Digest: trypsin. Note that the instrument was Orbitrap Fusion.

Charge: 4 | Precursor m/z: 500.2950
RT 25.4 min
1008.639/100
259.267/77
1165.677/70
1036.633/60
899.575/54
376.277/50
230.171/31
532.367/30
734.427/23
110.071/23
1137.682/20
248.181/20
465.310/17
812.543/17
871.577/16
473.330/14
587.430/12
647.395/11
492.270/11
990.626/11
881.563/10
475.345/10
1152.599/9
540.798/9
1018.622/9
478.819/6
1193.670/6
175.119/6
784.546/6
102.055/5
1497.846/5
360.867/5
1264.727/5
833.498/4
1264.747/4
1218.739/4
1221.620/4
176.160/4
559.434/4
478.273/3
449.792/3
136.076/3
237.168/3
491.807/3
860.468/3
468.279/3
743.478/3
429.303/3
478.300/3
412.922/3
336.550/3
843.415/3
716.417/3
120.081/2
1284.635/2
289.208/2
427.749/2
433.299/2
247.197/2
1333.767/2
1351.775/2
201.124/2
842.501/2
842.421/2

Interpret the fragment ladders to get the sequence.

A precursor at m/z 500.2950 with charge 4+ means a neutral mass of 1997.151 Da.

y ions: C-terminus first, starting mass water plus a proton (19.018):
y1 376.277: +357.259 = K(+229.16)
y2 475.345: +99.068 = V
y3 532.367: +57.022 = G
y4 647.395: +115.028 = a mass that would fit D
y5 734.427: +87.032 = S
y6 833.498: +99.071 = V
From the last y ion to the intact peptide (MH+): 1164.66 = a gap (residues unknown)

b ladder, read from the N-terminal end, beginning with a proton (1.007):
b1 587.430: +586.423 = K(+229.16) with the terminal +229.16
b3 812.543: +225.113 = a gap, perhaps P + Q
b4 899.575: +87.032 = S
b5 1036.633: +137.058 = H
b6 1165.677: +129.044 = E
b7 1264.747: +99.070 = V
b8 1351.775: +87.028 = S

Reading, N- to C-terminus: [TMT6plex]-K[TMT6plex][gap 225.113]SHEVS[gap 115.028]GVK[TMT6plex] (unresolved stretches are given as masses).

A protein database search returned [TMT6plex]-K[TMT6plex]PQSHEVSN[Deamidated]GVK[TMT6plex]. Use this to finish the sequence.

225.113 Da is PQ, whose residues add up to 225.111.
115.028 Da is N[Deamidated], whose residues add up to 115.027.
Whole peptide: calculated 1997.151 Da, measured 1997.151.

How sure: very high
Peak labels: 102.06 immonium E; 110.07 immonium H; 230.17 intact tag; 376.28 y1; 475.35 y2; 532.37 y3; 559.43 a1; 587.43 b1; 647.40 y4; 716.42 y5-H2O; 734.43 y5; 784.55 a3; 812.54 b3; 833.50 y6; 871.58 a4; 881.56 b4-H2O; 899.58 b4; 1008.64 a5; 1018.62 b5-H2O; 1036.63 b5; 1137.68 a6; 1165.68 b6; 1264.75 b7; 1333.77 b8-H2O; 1351.78 b8